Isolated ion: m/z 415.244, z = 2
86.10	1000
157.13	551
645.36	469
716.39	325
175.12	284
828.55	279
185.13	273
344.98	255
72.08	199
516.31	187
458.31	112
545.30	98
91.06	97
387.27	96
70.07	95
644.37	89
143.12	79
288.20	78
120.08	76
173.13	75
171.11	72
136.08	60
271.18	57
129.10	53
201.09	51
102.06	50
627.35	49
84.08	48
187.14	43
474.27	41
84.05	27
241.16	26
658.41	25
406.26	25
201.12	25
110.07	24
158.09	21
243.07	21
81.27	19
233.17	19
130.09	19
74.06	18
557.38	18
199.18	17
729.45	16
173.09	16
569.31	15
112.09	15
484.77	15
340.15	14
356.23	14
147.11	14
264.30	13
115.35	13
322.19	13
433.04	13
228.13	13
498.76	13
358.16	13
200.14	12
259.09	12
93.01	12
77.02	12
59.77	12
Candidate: LAEEVLR, probability 99%
Formula: C36H64N10O12
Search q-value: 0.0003
Precursor neutral mass: 828.473 Da
Fragment matches: 72.08 = imm V | 84.05 = imm E-H2O | 86.10 = imm L/I | 102.06 = imm E | 112.09 = imm R-NH3 | 157.13 = a2 | 158.09 = y1-NH3 | 173.09 = internal-AE-CO | 175.12 = y1 | 185.13 = b2 | 201.09 = internal-AE | 259.09 = internal-EE | 271.18 = y2-NH3 | 288.20 = y2 | 340.15 = internal-EEV-H2O | 358.16 = internal-EEV | 387.27 = y3 | 516.31 = y4 | 627.35 = y5-H2O | 645.36 = y5 | 716.39 = y6

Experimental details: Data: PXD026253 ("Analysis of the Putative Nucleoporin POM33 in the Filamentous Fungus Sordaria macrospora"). Origin (species): Sordaria macrospora. Sample details: material: mycelium; medium: biomalt maize medium (BMM), liquid; time: 3 days growth; extract: anti-TagRFP-T pulldown, in-gel tryptic digest. The protease used was trypsin. Which instrument? Q Exactive HF. Processing: isotope clusters collapsed and converted to charge 1; other peaks left as measured.